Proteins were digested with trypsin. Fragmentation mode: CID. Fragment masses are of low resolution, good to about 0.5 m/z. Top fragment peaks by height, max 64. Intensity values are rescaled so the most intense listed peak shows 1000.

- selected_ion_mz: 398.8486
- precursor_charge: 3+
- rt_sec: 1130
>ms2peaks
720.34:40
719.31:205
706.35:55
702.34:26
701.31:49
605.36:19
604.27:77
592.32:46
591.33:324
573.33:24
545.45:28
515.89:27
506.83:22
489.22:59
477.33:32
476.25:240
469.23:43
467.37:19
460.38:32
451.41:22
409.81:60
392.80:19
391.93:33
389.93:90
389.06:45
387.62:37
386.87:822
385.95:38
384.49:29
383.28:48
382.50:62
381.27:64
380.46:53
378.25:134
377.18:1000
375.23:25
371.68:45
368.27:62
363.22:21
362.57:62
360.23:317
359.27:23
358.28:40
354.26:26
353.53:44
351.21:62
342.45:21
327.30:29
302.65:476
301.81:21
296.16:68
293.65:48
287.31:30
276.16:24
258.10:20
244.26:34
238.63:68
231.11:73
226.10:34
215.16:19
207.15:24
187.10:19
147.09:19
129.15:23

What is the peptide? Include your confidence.
1. DKNMDDVTEK - 99%

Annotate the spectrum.
- y1, 147.09
- y2, 276.16
- y3, 377.18
- y4, 476.25
- y5, 591.33
- y5^2, 296.16
- y6, 706.35
- b3, 358.28
- b4, 489.22
- b5, 604.27
- b5^2, 302.65
- b6, 719.31
- b6^2, 360.23
- y1-H2O, 129.15
- b2-H2O, 226.10
- y3+i, 378.25
- y4+i, 477.33
- y5+i, 592.32
- b5+i, 605.36
- b6+i, 720.34

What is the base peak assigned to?
That's y3 at m/z 377.18, in other words the last 3 residues (TEK), charge 1+.

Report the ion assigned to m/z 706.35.
Identity of m/z 706.35: y6 - the last 6 residues (DDVTEK), charge 1+.

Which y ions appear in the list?
y1, y2, y3, y4, y5 and y6.

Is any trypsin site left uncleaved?
1, located after K2.